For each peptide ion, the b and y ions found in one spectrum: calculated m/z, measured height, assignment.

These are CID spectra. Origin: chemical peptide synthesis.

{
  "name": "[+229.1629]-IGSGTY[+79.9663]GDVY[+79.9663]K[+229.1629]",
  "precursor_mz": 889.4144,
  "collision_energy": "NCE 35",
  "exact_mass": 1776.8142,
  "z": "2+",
  "peakList": [[1435.574, 19, "y10"], [1402.553, 10, "b10"], [1378.553, 9, "y9"], [1291.521, 15, "y8"], [1234.500, 6, "y7"], [1159.523, 12, "b9"], [1133.452, 6, "y6"], [1060.455, 58, "b8"], [945.428, 7, "b7"], [833.401, 18, "y4"], [718.374, 100, "y3"], [689.780, 2, "y9^2"], [646.264, 2, "y8^2"], [645.377, 7, "b5"], [619.305, 19, "y2"], [617.753, 1, "y7^2"], [544.329, 7, "b4"], [487.308, 18, "b3"], [445.715, 1, "y5^2"], [400.276, 15, "b2"], [376.276, 29, "y1"], [343.254, 27, "b1"]]
}

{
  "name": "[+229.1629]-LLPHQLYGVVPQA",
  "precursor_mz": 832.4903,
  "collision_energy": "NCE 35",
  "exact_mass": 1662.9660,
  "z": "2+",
  "peakList": [[1349.814, 100, "b10"], [1250.746, 19, "b9"], [1208.642, 2, "y11"], [1151.677, 2, "b8"], [1094.656, 6, "b7"], [931.593, 4, "b6"], [787.966, 7, "b12^2"], [733.388, 3, "y7"], [723.937, 1, "b11^2"], [690.450, 2, "b4"], [675.411, 55, "b10^2"], [661.367, 5, "y12^2"], [625.877, 40, "b9^2"], [576.342, 12, "b8^2"], [570.325, 1, "y6"], [547.832, 6, "b7^2"], [466.300, 3, "b6^2"], [456.338, 3, "b2"], [414.235, 7, "y4"], [343.254, 1, "b1"], [315.166, 36, "y3"]]
}

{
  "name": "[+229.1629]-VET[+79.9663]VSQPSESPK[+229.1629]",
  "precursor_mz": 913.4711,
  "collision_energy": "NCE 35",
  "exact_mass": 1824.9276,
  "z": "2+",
  "peakList": [[1368.661, 1, "y10"], [1353.614, 1, "b10"], [1266.582, 4, "b9"], [1187.647, 22, "y9"], [1088.578, 29, "y8"], [1001.547, 6, "y7"], [953.454, 14, "b6"], [873.488, 100, "y6"], [825.396, 3, "b5"], [776.435, 2, "y5"], [738.364, 3, "b4"], [689.403, 3, "y4"], [639.295, 3, "b3"], [560.361, 15, "y3"], [473.328, 19, "y2"], [458.281, 8, "b2"], [376.276, 6, "y1"], [329.239, 3, "b1"]]
}

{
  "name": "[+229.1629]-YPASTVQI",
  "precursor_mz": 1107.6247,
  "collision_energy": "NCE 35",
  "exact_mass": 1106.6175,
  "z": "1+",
  "peakList": [[976.530, 99, "b7"], [848.472, 100, "b6"], [749.403, 55, "b5"], [715.398, 62, "y7"], [648.355, 22, "b4"], [561.323, 17, "b3"], [547.309, 1, "y5"], [490.286, 2, "b2"], [393.234, 28, "b1"]]
}